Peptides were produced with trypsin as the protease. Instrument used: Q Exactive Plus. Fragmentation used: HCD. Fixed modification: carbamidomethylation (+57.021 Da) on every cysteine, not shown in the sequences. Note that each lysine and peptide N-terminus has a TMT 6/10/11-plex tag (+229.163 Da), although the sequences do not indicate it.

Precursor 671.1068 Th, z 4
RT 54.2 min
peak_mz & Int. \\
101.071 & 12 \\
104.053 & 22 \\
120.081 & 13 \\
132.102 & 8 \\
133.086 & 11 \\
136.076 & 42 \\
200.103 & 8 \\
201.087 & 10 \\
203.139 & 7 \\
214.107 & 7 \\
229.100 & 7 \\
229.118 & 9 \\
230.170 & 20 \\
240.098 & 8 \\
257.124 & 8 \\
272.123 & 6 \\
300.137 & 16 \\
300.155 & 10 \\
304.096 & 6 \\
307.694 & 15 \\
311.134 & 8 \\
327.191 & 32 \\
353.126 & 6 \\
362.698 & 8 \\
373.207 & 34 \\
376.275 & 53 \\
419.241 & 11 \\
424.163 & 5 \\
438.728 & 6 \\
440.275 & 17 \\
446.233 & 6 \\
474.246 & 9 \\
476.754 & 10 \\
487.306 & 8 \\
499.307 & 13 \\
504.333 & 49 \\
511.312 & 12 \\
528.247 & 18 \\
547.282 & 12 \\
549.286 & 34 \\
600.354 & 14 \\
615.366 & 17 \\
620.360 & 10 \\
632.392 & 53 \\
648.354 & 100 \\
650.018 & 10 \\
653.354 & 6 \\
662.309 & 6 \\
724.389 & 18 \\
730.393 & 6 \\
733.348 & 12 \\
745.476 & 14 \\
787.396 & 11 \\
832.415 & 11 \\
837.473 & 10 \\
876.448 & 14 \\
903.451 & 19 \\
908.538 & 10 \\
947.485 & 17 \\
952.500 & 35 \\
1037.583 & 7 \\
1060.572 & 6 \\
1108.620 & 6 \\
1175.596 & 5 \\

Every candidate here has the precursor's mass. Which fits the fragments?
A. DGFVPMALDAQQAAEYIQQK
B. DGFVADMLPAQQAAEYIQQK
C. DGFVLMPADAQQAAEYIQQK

A
Counting the matched b and y ions gives 13 for A, 10 for B and 11 for C.

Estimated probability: 99%
Marked peaks: 101.071 is immonium Q, 104.053 is immonium M, 120.081 is immonium F, 136.076 is immonium Y, 200.103 is internal AQ, 201.087 is internal AE, 229.100 is internal PM, 229.118 is internal LD, 230.170 is cleaved tag, 257.124 is internal QQ, 272.123 is internal AAE, 300.137 is internal PMA, 300.155 is internal ALD, 376.275 is y1, 487.306 is y2-NH3, 504.333 is y2, 528.247 is internal PMALD, 549.286 is b3, 615.366 is y3-NH3, 620.360 is a4, 632.392 is y3, 648.354 is b4, 745.476 is y4, 876.448 is b6, 908.538 is y5, 947.485 is b7, 1037.583 is y6, 1060.572 is b8, 1108.620 is y7, 1175.596 is b9